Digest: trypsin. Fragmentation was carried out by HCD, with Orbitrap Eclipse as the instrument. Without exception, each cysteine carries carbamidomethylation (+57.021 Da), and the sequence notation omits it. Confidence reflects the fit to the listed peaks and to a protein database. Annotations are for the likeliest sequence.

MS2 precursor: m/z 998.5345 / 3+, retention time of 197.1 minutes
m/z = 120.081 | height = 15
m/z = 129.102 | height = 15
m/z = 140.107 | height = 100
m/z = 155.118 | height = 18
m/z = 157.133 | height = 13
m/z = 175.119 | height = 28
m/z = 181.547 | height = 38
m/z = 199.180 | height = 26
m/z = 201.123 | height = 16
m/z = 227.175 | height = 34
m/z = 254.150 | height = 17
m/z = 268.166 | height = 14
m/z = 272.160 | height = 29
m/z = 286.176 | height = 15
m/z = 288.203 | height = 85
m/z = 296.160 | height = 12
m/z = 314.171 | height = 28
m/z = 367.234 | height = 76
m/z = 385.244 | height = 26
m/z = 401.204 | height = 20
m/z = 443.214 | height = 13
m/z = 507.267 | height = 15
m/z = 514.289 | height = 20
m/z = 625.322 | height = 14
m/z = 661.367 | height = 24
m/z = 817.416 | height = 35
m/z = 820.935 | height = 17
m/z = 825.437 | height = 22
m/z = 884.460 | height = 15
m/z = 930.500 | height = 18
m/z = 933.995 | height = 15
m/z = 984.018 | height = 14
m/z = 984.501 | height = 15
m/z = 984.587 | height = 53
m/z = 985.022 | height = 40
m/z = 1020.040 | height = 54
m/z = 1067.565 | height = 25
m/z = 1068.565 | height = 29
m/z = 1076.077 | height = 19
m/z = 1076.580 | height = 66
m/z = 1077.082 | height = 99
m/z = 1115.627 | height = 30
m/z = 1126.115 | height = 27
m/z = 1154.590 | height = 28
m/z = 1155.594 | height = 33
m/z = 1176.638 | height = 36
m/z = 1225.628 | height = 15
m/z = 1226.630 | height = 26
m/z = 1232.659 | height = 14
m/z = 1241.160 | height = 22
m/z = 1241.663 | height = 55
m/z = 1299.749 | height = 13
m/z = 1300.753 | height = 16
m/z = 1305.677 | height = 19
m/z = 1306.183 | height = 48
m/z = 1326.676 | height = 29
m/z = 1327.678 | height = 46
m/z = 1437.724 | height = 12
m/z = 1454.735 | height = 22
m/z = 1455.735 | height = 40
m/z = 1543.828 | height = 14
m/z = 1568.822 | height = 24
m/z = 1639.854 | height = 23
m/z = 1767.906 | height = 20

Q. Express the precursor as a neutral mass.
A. 2992.582 Da = 3 × (m/z − 1.00728).

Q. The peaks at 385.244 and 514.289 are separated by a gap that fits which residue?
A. A gap of 129.045 fits glutamate (E), residue mass 129.043.

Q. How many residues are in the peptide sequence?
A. 27 amino acid residues.

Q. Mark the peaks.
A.
175.119: y1+
201.123: b2+
254.150: internal ATV-H2O
268.166: internal LAT-H2O
272.160: internal ATV
286.176: internal LAT
288.203: y2+
367.234: b3-H2O+
385.244: b3+
401.204: internal SK[+56.0262]E
443.214: internal K[+56.0262]EE
514.289: b4+
625.322: b5-H2O+
817.416: y7+
825.437: b7-H2O+
930.500: y8+
984.018: y18++
1067.565: y9+
1068.565: y9+ 13C
1076.077: y20++
1154.590: y10+
1155.594: y10+ 13C
1225.628: y11+
1326.676: y12+
1327.678: y12+ 13C
1454.735: y13+

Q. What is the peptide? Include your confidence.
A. LSK[+56.0262]EETVLATVQALQTASHLSQQADLR
Match probability: 90%
Close rivals: none